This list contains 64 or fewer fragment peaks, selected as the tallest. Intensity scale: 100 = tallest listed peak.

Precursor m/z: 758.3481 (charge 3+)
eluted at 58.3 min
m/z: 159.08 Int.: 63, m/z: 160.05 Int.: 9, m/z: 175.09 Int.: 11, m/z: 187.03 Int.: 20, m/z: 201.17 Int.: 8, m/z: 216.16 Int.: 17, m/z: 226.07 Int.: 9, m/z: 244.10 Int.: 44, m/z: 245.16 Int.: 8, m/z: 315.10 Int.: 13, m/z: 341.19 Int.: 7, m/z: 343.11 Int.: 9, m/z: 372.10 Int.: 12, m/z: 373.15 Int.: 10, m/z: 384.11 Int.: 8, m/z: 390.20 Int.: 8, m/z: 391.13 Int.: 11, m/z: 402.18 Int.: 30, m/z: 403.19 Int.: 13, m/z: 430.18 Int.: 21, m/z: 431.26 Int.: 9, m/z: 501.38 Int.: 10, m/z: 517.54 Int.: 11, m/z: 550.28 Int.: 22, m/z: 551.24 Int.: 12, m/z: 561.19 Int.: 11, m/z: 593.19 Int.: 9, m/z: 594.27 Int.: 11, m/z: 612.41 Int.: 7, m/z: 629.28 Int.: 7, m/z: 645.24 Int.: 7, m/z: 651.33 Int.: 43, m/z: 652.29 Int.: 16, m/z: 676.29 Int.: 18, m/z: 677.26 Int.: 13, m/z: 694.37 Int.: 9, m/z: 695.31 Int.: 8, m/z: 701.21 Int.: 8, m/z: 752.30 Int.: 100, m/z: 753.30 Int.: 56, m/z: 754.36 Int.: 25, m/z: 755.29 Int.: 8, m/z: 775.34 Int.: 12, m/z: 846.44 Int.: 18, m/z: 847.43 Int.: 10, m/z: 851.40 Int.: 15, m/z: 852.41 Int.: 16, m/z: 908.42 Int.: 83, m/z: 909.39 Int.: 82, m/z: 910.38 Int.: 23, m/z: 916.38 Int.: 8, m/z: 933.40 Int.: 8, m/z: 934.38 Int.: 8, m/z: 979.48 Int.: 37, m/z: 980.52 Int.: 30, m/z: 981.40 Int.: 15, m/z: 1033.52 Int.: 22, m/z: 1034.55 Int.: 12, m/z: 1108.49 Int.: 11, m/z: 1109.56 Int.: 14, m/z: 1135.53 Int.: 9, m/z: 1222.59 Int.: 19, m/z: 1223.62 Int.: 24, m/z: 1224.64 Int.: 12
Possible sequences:
* DAGWYTVSAVNEAGVTTC[Carbamidomethyl]NTR via the M+1 peak (fairly high, 85%)
* anything else (very low, 15%)
Share of listed intensity explained: 54% | Measured neutral mass: 2272.022 Da (M+1 peak) | Order not shown by the fragments: D1-A2, V7-V10, N19-T20
Peak assignments: 159.08 (imm. W), 175.09 (y1), 187.03 (b2), 226.07 (b3-H2O), 244.10 (b3), 390.20 (y3), 402.18 (a4), 430.18 (b4), 550.28 (y4), 593.19 (b5), 651.33 (y5), 652.29 (y5 isotope), 676.29 (b6-H2O), 694.37 (b6), 752.30 (y6), 753.30 (y6 isotope), 775.34 (b7-H2O), 851.40 (y7), 852.41 (a8), 908.42 (y8), 979.48 (y9), 1108.49 (y10), 1222.59 (y11)

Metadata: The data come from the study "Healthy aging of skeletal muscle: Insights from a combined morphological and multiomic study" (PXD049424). Sample organism: Homo sapiens. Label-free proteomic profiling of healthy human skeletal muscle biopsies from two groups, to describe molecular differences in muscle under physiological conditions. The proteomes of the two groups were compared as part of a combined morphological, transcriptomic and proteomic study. Sample details: material: skeletal muscle biopsy; clinical group: healthy (no neuromuscular disorder); extract: whole tissue protein lysate, tryptic digest. The proteins were cleaved with trypsin. Mass spectrometer Orbitrap Fusion Lumos, fragmentation HCD. Expect fragment mass errors of up to 0.5 m/z.